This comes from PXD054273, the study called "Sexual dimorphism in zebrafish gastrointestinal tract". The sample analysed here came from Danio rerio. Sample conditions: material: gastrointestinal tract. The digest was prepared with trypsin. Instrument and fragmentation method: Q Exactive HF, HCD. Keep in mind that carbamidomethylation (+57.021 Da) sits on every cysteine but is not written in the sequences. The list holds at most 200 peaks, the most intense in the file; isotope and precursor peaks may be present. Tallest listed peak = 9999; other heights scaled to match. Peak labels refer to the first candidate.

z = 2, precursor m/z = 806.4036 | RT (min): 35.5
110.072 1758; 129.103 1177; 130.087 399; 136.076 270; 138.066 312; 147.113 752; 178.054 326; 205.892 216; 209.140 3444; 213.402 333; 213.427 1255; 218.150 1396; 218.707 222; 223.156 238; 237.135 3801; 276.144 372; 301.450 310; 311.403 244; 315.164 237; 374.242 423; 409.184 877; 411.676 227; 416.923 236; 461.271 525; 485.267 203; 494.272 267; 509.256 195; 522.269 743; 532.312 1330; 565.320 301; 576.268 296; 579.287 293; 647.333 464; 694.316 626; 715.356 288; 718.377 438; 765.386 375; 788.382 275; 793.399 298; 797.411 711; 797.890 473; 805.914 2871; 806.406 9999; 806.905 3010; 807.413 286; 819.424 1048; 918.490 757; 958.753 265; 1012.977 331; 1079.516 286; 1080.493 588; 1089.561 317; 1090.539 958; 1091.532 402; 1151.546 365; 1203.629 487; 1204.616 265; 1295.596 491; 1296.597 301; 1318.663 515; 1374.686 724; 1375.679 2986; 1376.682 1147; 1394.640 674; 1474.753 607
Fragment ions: imm. H = 110.072 | y1-H2O = 129.103 | y1-NH3 = 130.087 | y1 = 147.113 | a2 = 209.140 | y2 = 218.150 | b2 = 237.135 | b3-H2O = 276.144 | y4 = 374.242 | b4 = 409.184 | y5 = 461.271 | a5 = 494.272 | b5 = 522.269 | y6 = 532.312 | b12(2+) = 576.268 | b6 = 579.287 | y7 = 647.333 | b7 = 694.316 | y8 = 718.377 | a8 = 765.386 | b8 = 793.399 | p-H2O(2+) = 797.411 | p-NH3(2+) = 797.890 | p(2+) = 806.406 | p(2+) isotope = 806.905 | p(2+) 2nd isotope = 807.413 | y9 = 819.424 | y10 = 918.490 | b11 = 1080.493 | y12 = 1090.539 | b12 = 1151.546 | y13 = 1203.629 | b14 = 1295.596 | b14 isotope = 1296.597 | y14 = 1318.663 | y15 = 1375.679 | y15 isotope = 1376.682 | b15 = 1394.640 | y16 = 1474.753
Best match: HVGDLGN(deam)VTADASGVAK
P(correct): 99%
Modifications: deamidation on N7 | Molecular formula: C67H110N20O26 | Calculated monoisotopic mass: 1610.7900 Da | Mass error: +1.6 ppm | Share of listed intensity explained: 80% | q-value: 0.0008 | Protein: Superoxide dismutase [Cu-Zn] (sod1, O73872) | Precursor neutral mass: 1610.793 Da | Stretches of unproven order: none